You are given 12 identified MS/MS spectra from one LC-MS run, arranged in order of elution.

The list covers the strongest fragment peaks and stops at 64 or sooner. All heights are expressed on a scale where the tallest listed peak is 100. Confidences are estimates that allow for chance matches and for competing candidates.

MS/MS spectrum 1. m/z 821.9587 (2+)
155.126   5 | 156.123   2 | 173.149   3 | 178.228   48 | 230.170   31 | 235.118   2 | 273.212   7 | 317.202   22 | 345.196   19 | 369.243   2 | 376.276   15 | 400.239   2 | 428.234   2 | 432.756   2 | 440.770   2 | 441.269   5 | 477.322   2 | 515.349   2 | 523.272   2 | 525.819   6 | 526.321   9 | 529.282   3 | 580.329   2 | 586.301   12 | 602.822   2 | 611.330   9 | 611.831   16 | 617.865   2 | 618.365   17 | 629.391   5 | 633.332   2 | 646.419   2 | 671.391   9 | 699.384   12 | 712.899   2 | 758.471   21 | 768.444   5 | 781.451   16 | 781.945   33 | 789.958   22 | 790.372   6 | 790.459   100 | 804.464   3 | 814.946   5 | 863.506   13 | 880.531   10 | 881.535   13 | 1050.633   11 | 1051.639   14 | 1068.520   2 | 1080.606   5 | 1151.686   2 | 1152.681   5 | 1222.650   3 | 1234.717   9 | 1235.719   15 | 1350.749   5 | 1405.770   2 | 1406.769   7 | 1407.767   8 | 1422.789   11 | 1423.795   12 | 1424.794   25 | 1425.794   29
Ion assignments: y1 376.28, y3 646.42, y5 880.53, y5^2 440.77, y7 1050.63, y7^2 525.82, y8 1151.69, b1 345.20, y2-17 515.35, y3-17 629.39, y5-17 863.51, y9-64 1234.72, b2-64 428.23, b3-64 529.28, b4-64 586.30, b5-64 699.38, a1 317.20, precursor-64^2 789.96, tag ion 230.17, y7+i 1051.64
Top hit: (+229.16)-DM(+15.99)TGLPHNRK(+229.16)
Confidence: secure, 99%
Calculated monoisotopic mass: 1641.9027 Da | Explained intensity: 31% | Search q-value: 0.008 | Precursor neutral mass: 1641.903 Da

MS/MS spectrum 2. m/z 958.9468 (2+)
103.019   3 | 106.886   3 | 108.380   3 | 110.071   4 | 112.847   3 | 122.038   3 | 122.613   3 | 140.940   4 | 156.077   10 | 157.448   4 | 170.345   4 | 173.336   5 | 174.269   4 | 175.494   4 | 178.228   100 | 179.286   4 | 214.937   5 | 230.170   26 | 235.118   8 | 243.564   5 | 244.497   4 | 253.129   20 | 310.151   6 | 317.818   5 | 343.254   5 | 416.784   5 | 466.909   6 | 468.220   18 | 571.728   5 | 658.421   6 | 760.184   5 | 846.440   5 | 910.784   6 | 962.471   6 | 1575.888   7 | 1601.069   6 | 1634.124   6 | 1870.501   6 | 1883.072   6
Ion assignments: y1 156.08, y2 253.13, y3 310.15, y5 468.22, b1 343.25, b6 846.44, y2-18 235.12, immonium H 110.07, tag ion 230.17
Top hit: (+229.16)-ISESAEDNAM(+15.99)GVTGGPH
Confidence: probable, 90%
Calculated monoisotopic mass: 1915.8785 Da | Explained intensity: 30% | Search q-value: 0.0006 | Precursor neutral mass: 1915.879 Da

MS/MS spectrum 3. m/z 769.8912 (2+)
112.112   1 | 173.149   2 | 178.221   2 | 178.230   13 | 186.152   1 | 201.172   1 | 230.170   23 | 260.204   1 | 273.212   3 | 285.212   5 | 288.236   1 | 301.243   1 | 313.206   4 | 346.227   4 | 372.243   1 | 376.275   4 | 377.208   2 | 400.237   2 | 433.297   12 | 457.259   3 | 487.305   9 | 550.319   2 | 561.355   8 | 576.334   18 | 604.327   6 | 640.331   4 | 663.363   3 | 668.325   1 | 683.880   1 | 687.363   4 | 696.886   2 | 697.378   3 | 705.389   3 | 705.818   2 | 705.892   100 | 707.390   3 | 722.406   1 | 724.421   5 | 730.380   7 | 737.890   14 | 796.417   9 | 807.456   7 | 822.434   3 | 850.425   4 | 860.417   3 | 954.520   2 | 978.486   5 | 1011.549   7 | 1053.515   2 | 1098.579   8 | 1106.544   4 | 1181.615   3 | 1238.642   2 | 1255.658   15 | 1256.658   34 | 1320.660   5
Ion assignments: y1 376.28, y2 433.30, y3 561.36, y4 724.42, b1 377.21, b4 668.33, y4-17 707.39, y5-64 807.46, y6-64 954.52, y7-64 1011.55, y8-64 1098.58, b2-64 400.24, b3-64 457.26, b4-64 604.33, a4 640.33, precursor-64^2 737.89, tag ion 230.17
Top hit: (+229.16)-M(+15.99)SGFM(+15.99)YQGK(+229.16)
Confidence: probable, 90%
Calculated monoisotopic mass: 1537.7675 Da | Explained intensity: 28% | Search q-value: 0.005 | Precursor neutral mass: 1537.768 Da

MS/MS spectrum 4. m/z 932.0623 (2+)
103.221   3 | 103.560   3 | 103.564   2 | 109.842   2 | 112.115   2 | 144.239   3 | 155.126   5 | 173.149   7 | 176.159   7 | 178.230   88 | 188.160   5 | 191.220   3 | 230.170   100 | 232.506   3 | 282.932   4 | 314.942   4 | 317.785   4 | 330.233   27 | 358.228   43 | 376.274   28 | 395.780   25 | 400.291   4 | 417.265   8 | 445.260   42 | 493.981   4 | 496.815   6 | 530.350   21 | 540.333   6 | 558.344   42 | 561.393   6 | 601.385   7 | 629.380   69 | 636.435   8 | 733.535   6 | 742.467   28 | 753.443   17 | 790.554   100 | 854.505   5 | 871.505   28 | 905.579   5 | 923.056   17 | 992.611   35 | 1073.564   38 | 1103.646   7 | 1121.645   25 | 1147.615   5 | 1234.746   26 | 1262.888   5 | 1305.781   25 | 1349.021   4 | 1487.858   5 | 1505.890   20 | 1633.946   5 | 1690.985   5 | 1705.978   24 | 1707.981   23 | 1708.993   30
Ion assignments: y1 376.27, y2 733.54, y3 790.55, y4 905.58, y5 992.61, y6 1121.65, y7 1234.75, y8 1305.78, y10 1505.89, y10^2 753.44, b1 358.23, b2 445.26, b3 558.34, b4 629.38, b5 742.47, b6 871.51, b8 1073.56, y6-18 1103.65, b3-18 540.33, a1 330.23, a2 417.27, a3 530.35, a4 601.39, precursor-18^2 923.06, tag ion 230.17
Top hit: (+229.16)-QSLAIESDGK(+229.16)K(+229.16)
Confidence: secure, 99%
Calculated monoisotopic mass: 1862.1082 Da | Explained intensity: 71% | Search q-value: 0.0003 | Precursor neutral mass: 1862.110 Da

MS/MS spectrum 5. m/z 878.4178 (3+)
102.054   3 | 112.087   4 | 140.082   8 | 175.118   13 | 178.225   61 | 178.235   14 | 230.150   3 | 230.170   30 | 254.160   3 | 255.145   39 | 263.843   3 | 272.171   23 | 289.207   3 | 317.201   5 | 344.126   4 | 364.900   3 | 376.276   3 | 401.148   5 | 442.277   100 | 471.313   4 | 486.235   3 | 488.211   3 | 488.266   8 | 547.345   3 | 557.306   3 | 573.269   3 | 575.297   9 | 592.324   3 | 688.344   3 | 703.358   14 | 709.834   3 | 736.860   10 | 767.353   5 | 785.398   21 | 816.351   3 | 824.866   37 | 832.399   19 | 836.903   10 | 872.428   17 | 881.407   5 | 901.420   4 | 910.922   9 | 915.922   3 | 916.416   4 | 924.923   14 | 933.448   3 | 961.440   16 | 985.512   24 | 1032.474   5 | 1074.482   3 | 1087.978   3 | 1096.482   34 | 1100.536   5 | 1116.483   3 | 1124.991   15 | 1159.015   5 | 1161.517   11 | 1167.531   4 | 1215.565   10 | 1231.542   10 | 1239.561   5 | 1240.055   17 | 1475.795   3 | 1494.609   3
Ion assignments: y1 175.12, y2 272.17, y4 442.28, y5 557.31, y6 688.34, y7 785.40, y8 872.43, y9 985.51, y10 1100.54, y11 1215.57, y13^2 736.86, y15^2 836.90, y16^2 901.42, y21^2 1159.02, b1 317.20, b3 488.27, b4 575.30, b5 703.36, b6 832.40, b7 961.44, b8 1032.47, b9 1161.52, b11^2 709.83, b12^2 767.35, b13^2 824.87, b14^2 881.41, b15^2 924.92, b18^2 1096.48, b19^2 1124.99, y2-18 254.16, y2-17 255.15, b13-17^2 816.35, b15-18^2 915.92, b15-17^2 916.42, b18-17^2 1087.98, b19-17^2 1116.48, a1 289.21, a7 933.45, internal PMD 344.13, internal PMDG 401.15, internal TRDD 488.21, immonium E 102.05, immonium R-17 112.09, tag ion 230.17
Top hit: (+229.16)-SGNSQEEAETRDDISPMDGIPR
Confidence: secure, 99%
Calculated monoisotopic mass: 2632.2238 Da | Explained intensity: 77% | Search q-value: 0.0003 | Precursor neutral mass: 2632.232 Da

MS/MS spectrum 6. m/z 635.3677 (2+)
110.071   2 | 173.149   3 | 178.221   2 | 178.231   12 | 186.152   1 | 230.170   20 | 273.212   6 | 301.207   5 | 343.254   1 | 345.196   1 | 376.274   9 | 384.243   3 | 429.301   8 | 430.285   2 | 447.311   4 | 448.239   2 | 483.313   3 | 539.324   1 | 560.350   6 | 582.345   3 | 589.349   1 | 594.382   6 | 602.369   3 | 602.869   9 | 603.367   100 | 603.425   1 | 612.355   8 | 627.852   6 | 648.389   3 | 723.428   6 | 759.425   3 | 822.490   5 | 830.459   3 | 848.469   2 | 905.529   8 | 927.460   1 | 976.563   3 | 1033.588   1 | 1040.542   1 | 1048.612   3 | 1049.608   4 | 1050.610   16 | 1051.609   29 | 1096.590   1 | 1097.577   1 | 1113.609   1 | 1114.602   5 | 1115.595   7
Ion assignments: y1 376.27, y2 447.31, y3 594.38, y4 723.43, y5 822.49, b1 301.21, b2 448.24, y2-18 429.30, y2-17 430.29, y6-64 905.53, b2-64 384.24, b3-64 483.31, b4-64 612.36, b5-64 759.43, b6-64 830.46, a1 273.21, precursor-64^2 603.37, tag ion 230.17
Top hit: (+229.16)-AM(+15.99)VEFAK(+229.16)
Confidence: probable, 90%
Calculated monoisotopic mass: 1268.7204 Da | Explained intensity: 61% | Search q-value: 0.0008 | Precursor neutral mass: 1268.721 Da

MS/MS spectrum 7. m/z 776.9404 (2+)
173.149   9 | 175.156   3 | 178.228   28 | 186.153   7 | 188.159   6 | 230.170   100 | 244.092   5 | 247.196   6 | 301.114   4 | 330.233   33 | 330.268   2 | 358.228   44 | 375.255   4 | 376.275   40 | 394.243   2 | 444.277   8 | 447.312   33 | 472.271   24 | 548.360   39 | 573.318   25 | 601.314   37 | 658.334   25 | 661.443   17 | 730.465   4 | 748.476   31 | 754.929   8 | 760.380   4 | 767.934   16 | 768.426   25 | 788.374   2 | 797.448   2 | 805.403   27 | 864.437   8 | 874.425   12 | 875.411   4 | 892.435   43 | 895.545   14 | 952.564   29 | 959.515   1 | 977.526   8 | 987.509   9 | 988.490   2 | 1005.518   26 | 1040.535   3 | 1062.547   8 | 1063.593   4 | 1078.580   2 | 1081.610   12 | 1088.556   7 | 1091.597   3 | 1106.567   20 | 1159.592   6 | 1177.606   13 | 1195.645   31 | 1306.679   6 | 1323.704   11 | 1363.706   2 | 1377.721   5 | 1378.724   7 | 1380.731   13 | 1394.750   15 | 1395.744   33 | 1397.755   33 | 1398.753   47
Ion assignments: y1 376.28, y2 447.31, y3 548.36, y4 661.44, y5 748.48, y6 895.55, y7 952.56, y8 1081.61, y9 1195.65, b1 358.23, b2 472.27, b3 601.31, b4 658.33, b5 805.40, b6 892.44, b7 1005.52, b8 1106.57, b9 1177.61, y5-18 730.47, y8-18 1063.59, b5-17 788.37, b6-18 874.43, b6-17 875.41, b7-18 987.51, b7-17 988.49, b8-18 1088.56, b9-18 1159.59, a1 330.23, a2 444.28, a3 573.32, a6 864.44, a7 977.53, precursor-18^2 767.93, precursor-17^2 768.43, internal NE 244.09, internal NEG 301.11, tag ion 230.17
Top hit: (+229.16)-QNEGFSLTAK(+229.16)
Confidence: secure, 99%
Calculated monoisotopic mass: 1551.8663 Da | Explained intensity: 74% | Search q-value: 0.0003 | Precursor neutral mass: 1551.866 Da

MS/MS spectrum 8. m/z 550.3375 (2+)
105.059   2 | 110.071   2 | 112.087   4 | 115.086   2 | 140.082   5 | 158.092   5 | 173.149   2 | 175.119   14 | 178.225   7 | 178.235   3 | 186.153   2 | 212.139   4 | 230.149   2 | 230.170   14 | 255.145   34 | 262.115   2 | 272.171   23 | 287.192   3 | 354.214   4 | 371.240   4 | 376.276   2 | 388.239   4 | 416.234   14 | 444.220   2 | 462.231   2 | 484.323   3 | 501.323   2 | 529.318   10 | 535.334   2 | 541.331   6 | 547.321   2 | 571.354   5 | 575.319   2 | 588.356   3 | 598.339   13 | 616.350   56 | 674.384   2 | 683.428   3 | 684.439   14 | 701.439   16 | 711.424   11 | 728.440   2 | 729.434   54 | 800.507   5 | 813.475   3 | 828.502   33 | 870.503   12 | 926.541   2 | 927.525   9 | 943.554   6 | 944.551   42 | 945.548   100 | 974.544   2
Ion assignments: y1 175.12, y2 272.17, y3 371.24, y4 484.32, y5 571.35, y6 684.44, y7 813.48, b1 287.19, b2 416.23, b3 529.32, b4 616.35, b5 729.43, b6 828.50, y1-17 158.09, y2-17 255.15, y3-17 354.21, b4-18 598.34, b5-18 711.42, a2 388.24, a3 501.32, a4 588.36, a5 701.44, a6 800.51, precursor-18^2 541.33, immonium R-17 112.09, tag ion 230.17
Top hit: (+229.16)-GELSIVPR
Confidence: secure, 99%
Calculated monoisotopic mass: 1098.6600 Da | Explained intensity: 62% | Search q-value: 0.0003 | Precursor neutral mass: 1098.660 Da

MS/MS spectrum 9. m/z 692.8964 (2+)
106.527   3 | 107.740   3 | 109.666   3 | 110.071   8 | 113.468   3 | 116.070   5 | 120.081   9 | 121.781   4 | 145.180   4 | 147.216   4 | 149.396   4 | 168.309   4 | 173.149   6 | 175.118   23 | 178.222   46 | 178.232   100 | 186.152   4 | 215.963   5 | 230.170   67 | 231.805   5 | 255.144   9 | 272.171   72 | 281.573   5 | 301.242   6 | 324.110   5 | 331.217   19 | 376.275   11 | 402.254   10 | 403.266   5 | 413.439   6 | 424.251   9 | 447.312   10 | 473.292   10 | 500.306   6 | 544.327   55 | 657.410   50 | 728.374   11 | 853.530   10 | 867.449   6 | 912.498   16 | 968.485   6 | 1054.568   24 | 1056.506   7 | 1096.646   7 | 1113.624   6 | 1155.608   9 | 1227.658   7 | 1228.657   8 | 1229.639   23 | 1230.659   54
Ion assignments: y1 175.12, y2 272.17, y6 728.37, y8 912.50, y10 1054.57, b1 331.22, b2 402.25, b3 473.29, b4 544.33, b5 657.41, b7 853.53, b9 1113.62, y2-17 255.14, tag ion 230.17
Top hit: (+229.16)-TAAALPVMEPR
Confidence: secure, 99%
Calculated monoisotopic mass: 1383.7747 Da | Explained intensity: 48% | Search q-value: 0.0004 | Precursor neutral mass: 1383.778 Da

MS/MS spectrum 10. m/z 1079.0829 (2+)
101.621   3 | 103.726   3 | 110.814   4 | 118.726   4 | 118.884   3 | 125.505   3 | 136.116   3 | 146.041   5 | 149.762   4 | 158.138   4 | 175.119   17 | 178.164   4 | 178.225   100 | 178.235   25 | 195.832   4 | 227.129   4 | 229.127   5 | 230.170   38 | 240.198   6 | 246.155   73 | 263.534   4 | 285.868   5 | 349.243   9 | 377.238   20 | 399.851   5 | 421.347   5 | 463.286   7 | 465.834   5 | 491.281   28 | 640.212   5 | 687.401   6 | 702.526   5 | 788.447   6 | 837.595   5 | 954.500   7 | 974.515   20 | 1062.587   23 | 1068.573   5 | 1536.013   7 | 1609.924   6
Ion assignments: y1 175.12, y2 246.16, b1 377.24, b2 491.28, b4 687.40, b5 788.45, b7 974.52, y2-17 229.13, a1 349.24, a2 463.29, tag ion 230.17
Top hit: (+229.16)-FNPVTGEVPPRYPLDAR
Confidence: probable, 90%
Calculated monoisotopic mass: 2156.1581 Da | Explained intensity: 46% | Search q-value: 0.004 | Precursor neutral mass: 2156.151 Da

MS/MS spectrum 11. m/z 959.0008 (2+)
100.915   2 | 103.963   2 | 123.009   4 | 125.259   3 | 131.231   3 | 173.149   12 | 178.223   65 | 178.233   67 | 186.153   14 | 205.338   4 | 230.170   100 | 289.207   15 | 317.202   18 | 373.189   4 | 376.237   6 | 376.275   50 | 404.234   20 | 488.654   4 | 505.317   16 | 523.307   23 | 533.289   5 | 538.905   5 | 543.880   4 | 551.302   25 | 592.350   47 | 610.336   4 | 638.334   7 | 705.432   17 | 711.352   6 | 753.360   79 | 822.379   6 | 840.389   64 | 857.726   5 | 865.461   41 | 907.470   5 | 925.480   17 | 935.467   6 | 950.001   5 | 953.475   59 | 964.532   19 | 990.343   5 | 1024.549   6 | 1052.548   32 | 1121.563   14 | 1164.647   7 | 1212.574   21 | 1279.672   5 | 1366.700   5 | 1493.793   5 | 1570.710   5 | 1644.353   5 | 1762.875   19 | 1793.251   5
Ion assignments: y1 376.28, y2 505.32, y3 592.35, y4 705.43, y5 865.46, y6 964.53, y8 1164.65, y9 1279.67, y10 1366.70, b1 317.20, b2 404.23, b3 551.30, b4 638.33, b5 753.36, b6 840.39, b7 953.48, b8 1052.55, b9 1212.57, b3-18 533.29, b6-18 822.38, b7-18 935.47, a1 289.21, a2 376.24, a3 523.31, a4 610.34, a7 925.48, a8 1024.55, precursor-18^2 950.00, internal LVC(+57.02) 373.19, tag ion 230.17
Top hit: (+229.16)-SSFSDSLVC(+57.02)ISEK(+229.16)
Confidence: probable, 90%
Calculated monoisotopic mass: 1915.9967 Da | Explained intensity: 73% | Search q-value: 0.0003 | Precursor neutral mass: 1915.987 Da

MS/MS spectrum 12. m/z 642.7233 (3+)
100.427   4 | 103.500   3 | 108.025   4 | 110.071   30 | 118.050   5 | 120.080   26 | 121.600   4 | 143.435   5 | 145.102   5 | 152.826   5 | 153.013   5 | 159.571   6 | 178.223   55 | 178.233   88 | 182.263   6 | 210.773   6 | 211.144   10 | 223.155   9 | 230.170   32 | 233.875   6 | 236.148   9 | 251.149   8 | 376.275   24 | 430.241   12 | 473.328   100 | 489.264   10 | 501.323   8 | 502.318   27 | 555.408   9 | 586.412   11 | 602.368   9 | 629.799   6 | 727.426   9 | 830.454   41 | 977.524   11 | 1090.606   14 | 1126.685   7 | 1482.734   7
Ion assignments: y1 376.28, y2 473.33, y3 586.41, b3 501.32, b4 602.37, b6 830.45, b7 977.52, b8 1090.61, b11^2 727.43, internal LP 211.14, internal LH-28 223.16, internal LH 251.15, immonium H 110.07, immonium F 120.08, tag ion 230.17
Top hit: (+229.16)-SAITNNFLLHLPK(+229.16)
Confidence: secure, 99%
Calculated monoisotopic mass: 1925.1504 Da | Explained intensity: 54% | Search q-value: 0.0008 | Precursor neutral mass: 1925.148 Da

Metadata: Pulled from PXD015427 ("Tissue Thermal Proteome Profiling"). Origin (species): Rattus norvegicus. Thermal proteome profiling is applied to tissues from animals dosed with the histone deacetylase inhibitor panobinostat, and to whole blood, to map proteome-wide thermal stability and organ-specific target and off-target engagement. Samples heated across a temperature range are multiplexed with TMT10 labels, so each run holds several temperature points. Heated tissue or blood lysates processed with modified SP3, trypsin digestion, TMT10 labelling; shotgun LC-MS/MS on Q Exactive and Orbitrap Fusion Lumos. The proteins were cleaved with trypsin. Frag. method: HCD.